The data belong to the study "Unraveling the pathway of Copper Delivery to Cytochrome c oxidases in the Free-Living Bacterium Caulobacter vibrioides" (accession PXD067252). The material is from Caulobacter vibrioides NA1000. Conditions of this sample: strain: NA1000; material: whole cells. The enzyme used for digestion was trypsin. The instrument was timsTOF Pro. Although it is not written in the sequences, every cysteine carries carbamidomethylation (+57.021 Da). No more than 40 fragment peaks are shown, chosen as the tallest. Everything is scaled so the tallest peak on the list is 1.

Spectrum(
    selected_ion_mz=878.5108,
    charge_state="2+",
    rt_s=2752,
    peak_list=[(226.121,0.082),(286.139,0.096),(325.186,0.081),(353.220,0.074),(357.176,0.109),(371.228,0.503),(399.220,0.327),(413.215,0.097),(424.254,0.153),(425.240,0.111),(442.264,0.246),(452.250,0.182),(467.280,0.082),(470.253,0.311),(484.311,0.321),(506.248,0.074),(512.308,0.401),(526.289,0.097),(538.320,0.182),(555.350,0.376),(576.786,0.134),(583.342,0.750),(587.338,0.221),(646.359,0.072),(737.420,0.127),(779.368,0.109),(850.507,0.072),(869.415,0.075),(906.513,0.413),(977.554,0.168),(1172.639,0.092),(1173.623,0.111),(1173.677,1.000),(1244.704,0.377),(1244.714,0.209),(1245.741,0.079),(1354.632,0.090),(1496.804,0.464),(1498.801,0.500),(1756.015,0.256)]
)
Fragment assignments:
1173.677,y11
583.342,b6
371.228,a4
906.513,y8
512.308,b5
555.350,a6
399.220,b4
484.311,a5
1756.015,parent
587.338,y11^2
1244.714,y12
977.554,y9
286.139,b3
850.507,b9
Shortlist: {"LGDLIAPVAPIGIFFGR": "highly likely"}
Calculated mass: 1755.0083 Da; Intensity explained: 55%; From protein: Phosphatidylglycerol--prolipoprotein diacylglyceryl transferase (lgt, B8GZV6); Position in protein: 140-156; Protein's organism: Caulobacter vibrioides; Neutral mass: 1755.007 Da; Order taken from the database: L1-D3, P7-V8, P10-R17